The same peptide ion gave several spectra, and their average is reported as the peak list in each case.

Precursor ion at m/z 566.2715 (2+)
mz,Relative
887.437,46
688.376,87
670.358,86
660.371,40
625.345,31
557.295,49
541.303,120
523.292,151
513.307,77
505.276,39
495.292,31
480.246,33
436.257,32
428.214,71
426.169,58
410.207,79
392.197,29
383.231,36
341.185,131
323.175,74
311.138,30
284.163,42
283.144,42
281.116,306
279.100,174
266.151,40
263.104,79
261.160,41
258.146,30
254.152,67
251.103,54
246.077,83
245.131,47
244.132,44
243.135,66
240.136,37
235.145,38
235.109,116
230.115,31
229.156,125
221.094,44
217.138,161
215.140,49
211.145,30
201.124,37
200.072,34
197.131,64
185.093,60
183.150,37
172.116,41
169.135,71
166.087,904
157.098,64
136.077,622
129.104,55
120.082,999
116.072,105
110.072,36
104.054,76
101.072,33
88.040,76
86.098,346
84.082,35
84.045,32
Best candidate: SPVGSLFYDF
Match probability: 99%
Other possibilities: none found
Elemental formula: C55H74N10O16
Protein: Inducible lysine decarboxylase (cadA, P0A9H3)
Location: 161-170
Order not fixed by the main ion series: S1-P2
Fragment assignments: 86.098 L/I immonium, 88.040 D immonium, 120.082 F immonium, 136.077 Y immonium, 157.098 a2, 166.087 y1, 169.135 int PV-CO, 185.093 b2, 197.131 int PV, 201.124 int SL, 240.136 int GSL-H2O, 244.132 int VGS, 251.103 int YD-CO, 254.152 int PVG, 258.146 int GSL, 261.160 int LF, 263.104 y2-H2O, 266.151 b3-H2O, 279.100 int YD, 281.116 y2, 283.144 int FY-CO, 284.163 b3, 311.138 int FY, 323.175 b4-H2O, 341.185 b4, 410.207 b5-H2O, 426.169 y3-H2O, 428.214 b5, 513.307 a6, 523.292 b6-H2O, 541.303 b6, 660.371 a7, 670.358 b7-H2O, 688.376 b7

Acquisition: The origin of the sample is Escherichia coli. Fragmentation by HCD.